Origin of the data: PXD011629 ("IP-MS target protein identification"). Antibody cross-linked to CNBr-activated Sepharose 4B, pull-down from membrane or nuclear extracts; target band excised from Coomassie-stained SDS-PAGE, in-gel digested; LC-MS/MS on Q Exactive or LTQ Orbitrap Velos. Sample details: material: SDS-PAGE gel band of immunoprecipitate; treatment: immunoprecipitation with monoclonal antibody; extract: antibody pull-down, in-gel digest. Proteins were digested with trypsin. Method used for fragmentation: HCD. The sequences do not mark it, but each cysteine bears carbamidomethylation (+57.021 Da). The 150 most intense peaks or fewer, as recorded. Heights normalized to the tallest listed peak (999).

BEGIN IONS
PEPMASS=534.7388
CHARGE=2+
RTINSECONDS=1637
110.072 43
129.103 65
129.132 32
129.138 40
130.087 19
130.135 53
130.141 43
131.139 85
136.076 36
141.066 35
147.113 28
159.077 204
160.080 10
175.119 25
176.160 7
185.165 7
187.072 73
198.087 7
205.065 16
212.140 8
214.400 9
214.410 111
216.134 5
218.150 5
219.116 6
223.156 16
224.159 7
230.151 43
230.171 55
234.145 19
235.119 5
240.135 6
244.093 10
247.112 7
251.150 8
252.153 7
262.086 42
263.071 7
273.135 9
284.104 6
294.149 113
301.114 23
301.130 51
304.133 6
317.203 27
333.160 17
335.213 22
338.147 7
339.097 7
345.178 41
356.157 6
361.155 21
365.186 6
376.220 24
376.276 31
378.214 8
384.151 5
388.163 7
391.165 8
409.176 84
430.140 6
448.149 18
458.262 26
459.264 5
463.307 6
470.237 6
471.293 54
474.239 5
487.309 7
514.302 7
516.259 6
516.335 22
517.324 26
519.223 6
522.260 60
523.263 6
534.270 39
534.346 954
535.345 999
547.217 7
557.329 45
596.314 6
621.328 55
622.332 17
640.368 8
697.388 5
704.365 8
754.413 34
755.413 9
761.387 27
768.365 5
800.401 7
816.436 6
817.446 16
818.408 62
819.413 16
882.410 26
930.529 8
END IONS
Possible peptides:
1. DAGGM(+15.99)VIDM(+15.99)K [99%]
Modified residues: oxidation on M5 and oxidation on M9 | Monoisotopic mass: 1067.4627 Da | Mass error: +0.3 ppm | Intensity explained: 27% | Cleavages seen: 8 of 9 | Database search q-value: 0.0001 | Protein match: Nuclear pore complex protein Nup214 (NUP214, P35658) | Observed mass: 1067.463 Da
Peak annotations: 159.077 a2; 294.149 y2; 409.176 y3; 187.072 b2; 129.103 y1-H2O; 818.408 y8-CH4SO; 522.260 y4; 621.328 y5; 557.329 y5-CH4SO; 230.151 y2-CH4SO; 262.086 internal GGM(+15.99); 345.178 y3-CH4SO; 147.113 y1; 761.387 y7-CH4SO; 882.410 y8; 458.262 y4-CH4SO; 301.114 b4; 361.155 internal GGM(+15.99)V; 130.087 y1-NH3; 448.149 b5; 622.332 y5 M+1; 819.413 y8-CH4SO M+1; 160.080 a2 M+1; 244.093 b3; 704.365 y6-CH4SO; 391.165 y3-H2O; 547.217 b6; 430.140 b5-H2O; 523.263 y4 M+1; 304.133 internal GM(+15.99)V; 519.223 a6; 459.264 y4-CH4SO M+1; 768.365 y6; 384.151 b5-CH4SO